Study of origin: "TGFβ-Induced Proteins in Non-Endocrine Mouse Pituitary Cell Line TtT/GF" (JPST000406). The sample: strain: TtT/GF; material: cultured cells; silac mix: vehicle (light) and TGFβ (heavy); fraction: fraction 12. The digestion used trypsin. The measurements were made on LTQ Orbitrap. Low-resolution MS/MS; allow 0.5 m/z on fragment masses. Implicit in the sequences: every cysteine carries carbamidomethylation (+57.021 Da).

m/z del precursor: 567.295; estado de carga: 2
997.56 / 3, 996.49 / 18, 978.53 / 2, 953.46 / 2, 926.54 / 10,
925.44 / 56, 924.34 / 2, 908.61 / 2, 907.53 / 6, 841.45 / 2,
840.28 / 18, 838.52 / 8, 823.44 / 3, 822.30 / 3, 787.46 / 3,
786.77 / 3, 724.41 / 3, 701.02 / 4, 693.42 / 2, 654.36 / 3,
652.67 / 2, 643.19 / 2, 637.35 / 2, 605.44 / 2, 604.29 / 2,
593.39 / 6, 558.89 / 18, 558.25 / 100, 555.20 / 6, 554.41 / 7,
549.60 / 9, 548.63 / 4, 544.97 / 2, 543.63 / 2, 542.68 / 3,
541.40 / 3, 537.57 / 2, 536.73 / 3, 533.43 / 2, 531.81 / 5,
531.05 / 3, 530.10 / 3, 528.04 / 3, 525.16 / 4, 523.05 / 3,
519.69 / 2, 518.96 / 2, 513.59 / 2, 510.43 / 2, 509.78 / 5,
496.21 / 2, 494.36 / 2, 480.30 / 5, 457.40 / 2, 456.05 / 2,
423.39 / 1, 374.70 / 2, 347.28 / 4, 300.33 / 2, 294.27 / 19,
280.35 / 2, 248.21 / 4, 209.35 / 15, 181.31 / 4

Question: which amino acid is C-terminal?
Arginine (R).

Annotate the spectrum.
{"294.27": "y2", "480.30": "y4", "593.39": "y5", "724.41": "y6", "838.52": "y7", "925.44": "y8", "996.49": "y9", "209.35": "b2", "541.40": "b5", "654.36": "b6", "840.28": "b8", "953.46": "b9", "907.53": "y8-H2O", "822.30": "b8-H2O", "558.25": "parent-H2O 2+", "841.45": "b8 13C", "926.54": "y8 13C", "997.56": "y9 13C"}

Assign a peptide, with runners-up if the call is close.
1. HASNMLGELR(+6.02) - near certain

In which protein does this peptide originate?
Vacuolar protein sorting-associated protein 35 (Vps35, Q9EQH3), residues 45 to 54.

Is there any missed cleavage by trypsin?
None.

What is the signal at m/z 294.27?
The signal at m/z 294.27 is annotated y2: the last 2 residues (LR), charge 1+.